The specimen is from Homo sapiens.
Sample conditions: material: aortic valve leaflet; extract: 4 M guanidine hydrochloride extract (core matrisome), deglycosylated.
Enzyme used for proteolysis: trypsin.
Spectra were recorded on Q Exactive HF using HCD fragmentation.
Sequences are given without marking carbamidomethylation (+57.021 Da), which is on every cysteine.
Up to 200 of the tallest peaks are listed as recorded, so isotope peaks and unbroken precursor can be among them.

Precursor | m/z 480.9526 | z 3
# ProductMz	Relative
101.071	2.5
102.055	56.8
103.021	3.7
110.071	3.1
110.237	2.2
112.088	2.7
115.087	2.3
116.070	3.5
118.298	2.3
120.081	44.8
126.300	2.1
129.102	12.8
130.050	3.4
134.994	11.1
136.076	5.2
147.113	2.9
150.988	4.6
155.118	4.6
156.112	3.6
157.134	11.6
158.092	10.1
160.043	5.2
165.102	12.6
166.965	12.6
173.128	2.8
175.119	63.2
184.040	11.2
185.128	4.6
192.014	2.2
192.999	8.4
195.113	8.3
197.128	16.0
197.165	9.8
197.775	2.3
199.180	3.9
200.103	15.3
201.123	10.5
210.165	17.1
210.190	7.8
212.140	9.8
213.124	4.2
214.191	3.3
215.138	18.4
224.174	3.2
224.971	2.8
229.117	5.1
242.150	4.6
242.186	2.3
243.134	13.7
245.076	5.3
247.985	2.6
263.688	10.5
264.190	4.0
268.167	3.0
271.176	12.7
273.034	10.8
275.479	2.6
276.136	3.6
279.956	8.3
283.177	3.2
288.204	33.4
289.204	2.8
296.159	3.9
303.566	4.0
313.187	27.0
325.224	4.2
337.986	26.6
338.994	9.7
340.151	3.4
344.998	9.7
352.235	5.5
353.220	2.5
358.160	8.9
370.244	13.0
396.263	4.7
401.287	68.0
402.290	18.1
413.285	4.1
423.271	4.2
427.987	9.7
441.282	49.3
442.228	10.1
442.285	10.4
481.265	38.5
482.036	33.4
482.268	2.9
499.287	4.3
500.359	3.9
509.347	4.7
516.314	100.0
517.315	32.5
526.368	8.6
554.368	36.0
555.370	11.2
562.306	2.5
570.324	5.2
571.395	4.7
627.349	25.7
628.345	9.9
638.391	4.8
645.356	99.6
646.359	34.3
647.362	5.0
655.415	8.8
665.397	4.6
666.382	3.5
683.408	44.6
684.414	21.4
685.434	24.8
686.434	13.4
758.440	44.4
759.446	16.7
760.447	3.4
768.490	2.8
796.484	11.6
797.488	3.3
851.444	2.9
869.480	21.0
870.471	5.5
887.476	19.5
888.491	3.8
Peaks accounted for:
ion	m/z
y1 +R	175.12
y2 +L	288.20
y3 +L	401.29
y4 +D	516.31
y5 +E	645.36
y6 +L	758.44
y7 +E	887.48
b2 +KI	242.19
b3 +Q	370.24
b4 +A	441.28
b5 +I	554.37
b6 +E	683.41
b7 +L	796.48
y1-NH3	158.09
y2-NH3	271.18
y4-NH3	499.29
y5-H2O	627.35
y7-H2O	869.48
b2-H2O	224.17
b3-H2O	352.24
b3-NH3	353.22
b4-H2O	423.27
b4-H2O++	212.14
b6-H2O	665.40
b6-NH3	666.38
a2	214.19
a4	413.29
a5	526.37
a6	655.42
int AI-CO	157.13
int AI	185.13
int QA	200.10
int DL-CO	201.12
int IE-CO	215.14
int DL	229.12
int IQ	242.15
int IE	243.13
int ED	245.08
int IQA	313.19
int LED-H2O	340.15
int LED	358.16
int QAIE	442.23
Imm-Q	101.07
Imm-E	102.06
Imm-R-NH3	112.09
y2 13C	289.20
y3 13C	402.29
b4 13C	442.29
y4 13C	517.32
b5 13C	555.37
y5 13C	646.36
y5 13C2	647.36
b6 13C	684.41
y6 13C	759.45
y6 13C2	760.45
b7 13C	797.49
Proposed sequence: KIQAIELEDLLR (firm)
Modifications: none; Elemental formula: C64H113N17O20; Theoretical neutral mass: 1439.8348 Da; Mass error: +0.8 ppm; Bond coverage: 10 of 11; Protein's organism: Homo sapiens; Precursor neutral mass: 1439.836 Da